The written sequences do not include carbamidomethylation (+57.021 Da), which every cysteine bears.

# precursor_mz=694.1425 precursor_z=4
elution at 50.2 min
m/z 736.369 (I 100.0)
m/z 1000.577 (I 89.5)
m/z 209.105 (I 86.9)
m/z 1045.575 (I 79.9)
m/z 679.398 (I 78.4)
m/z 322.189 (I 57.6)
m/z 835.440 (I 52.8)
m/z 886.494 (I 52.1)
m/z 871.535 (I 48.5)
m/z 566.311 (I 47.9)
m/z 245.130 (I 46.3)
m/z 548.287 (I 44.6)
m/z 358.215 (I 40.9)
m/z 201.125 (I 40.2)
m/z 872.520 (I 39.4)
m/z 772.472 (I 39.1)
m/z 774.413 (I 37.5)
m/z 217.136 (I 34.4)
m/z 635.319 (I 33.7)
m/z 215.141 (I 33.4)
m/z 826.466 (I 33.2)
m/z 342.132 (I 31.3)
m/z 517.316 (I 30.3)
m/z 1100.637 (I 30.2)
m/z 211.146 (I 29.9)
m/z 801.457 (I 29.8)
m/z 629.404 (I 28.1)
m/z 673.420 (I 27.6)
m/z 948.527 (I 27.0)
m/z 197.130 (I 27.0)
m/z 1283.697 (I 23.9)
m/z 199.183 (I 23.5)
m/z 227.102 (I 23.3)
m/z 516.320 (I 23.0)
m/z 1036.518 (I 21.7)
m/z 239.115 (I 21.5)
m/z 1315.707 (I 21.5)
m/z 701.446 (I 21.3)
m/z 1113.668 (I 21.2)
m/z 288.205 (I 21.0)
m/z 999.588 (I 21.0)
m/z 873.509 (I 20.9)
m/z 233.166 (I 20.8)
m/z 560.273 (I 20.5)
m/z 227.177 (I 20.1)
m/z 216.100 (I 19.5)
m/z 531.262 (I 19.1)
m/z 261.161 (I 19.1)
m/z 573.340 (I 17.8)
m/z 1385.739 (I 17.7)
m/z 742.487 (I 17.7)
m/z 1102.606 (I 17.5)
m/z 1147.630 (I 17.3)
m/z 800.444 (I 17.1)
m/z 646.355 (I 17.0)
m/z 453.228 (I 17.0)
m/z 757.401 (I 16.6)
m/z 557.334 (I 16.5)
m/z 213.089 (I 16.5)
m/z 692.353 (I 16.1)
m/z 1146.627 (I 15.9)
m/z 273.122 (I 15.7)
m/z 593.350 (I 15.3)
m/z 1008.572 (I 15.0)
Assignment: HAPFLLFLSLLHTHTPLVTSPEFR
ID confidence: 99%
Modifications: none; Monoisotopic mass: 2772.5115 Da; Intensity explained: 38%; Cleavages seen: 13 of 23; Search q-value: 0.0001; From protein: Steryl-sulfatase (Arsl, Q32KK0); Measured neutral mass: 2772.541 Da
Peaks accounted for: 736.37 y6; 209.11 b2; 1045.58 y9; 679.40 b6; 322.19 y2; 835.44 y7; 566.31 b5; 548.29 y4; 358.22 int PFL; 635.32 y5; 826.47 b7; 948.53 y8; 531.26 y4-NH3; 1147.63 y10 isotope; 453.23 b4; 1146.63 y10; 1008.57 b9-H2O
Probably co-isolated: GNTLEEILEVLR/2 at m/z 693.39, with 273.12 b3; 288.21 y2; 516.32 y4; 629.40 y5; 742.49 y6; 871.54 y7; 1000.58 y8

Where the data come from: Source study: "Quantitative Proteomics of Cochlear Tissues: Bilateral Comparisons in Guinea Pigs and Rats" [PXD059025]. Species in the dataset: Rattus norvegicus and Cavia porcellus. Sample details: run type: fraction series; material: cochlea (whole tissue); health: healthy; extract: SDS-PAGE in-gel trypsin digest; fraction: gel slice 4. Digestion protease: trypsin. Fragment spectra were generated by HCD and measured on Q Exactive.